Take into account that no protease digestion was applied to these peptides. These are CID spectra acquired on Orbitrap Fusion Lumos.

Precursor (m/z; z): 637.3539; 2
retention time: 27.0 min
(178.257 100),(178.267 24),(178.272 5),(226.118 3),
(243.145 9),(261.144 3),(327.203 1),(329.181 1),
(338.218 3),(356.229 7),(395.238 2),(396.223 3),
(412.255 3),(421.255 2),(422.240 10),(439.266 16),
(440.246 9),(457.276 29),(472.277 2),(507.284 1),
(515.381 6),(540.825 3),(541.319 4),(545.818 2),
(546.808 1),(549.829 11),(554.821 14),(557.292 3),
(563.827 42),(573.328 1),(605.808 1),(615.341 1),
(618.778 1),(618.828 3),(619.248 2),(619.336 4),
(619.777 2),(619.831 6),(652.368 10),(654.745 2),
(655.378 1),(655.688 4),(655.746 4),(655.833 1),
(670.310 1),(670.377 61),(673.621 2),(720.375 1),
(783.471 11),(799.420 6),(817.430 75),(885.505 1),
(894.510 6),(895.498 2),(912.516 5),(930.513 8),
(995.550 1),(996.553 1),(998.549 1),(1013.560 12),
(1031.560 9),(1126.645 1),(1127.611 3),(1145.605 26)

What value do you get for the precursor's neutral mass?
By the relation M = (m/z − 1.00728) × 2, M is 1272.693 Da.

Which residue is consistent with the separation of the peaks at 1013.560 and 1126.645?
The two peaks differ by 113.085; this matches leucine or isoleucine (L/I), residue mass 113.084.

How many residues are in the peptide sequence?
Its length is 11 residues.

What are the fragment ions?
m/z 226.12: b2-NH3
m/z 243.15: b2
m/z 261.14: y2
m/z 327.20: int. PTK
m/z 329.18: int. NTL
m/z 439.27: b4-H2O
m/z 440.25: b4-NH3
m/z 457.28: b4
m/z 472.28: int. KETI
m/z 507.28: b9^2+
m/z 554.82: b10-H2O^2+
m/z 557.29: int. PTKET
m/z 563.83: b10^2+
m/z 655.38: b6
m/z 670.38: int. PTKETI
m/z 720.38: y6
m/z 783.47: b7
m/z 799.42: y7-H2O
m/z 817.43: y7
m/z 894.51: b8-H2O
m/z 912.52: b8
m/z 930.51: y8
m/z 995.55: b9-H2O
m/z 996.55: b9-H2O M+1
m/z 1013.56: b9
m/z 1031.56: y9
m/z 1126.65: b10
m/z 1145.61: y10

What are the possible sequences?
KNTLPTKETIE
Probability: 99%

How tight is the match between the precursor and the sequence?
Referenced to the computed m/z of 637.3535, the error is +0.6 ppm.

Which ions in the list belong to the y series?
y2, y6, y7, y8, y9 and y10.

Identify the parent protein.
Thymosin beta-10 (TMSB10, P63313), residues 26 to 36.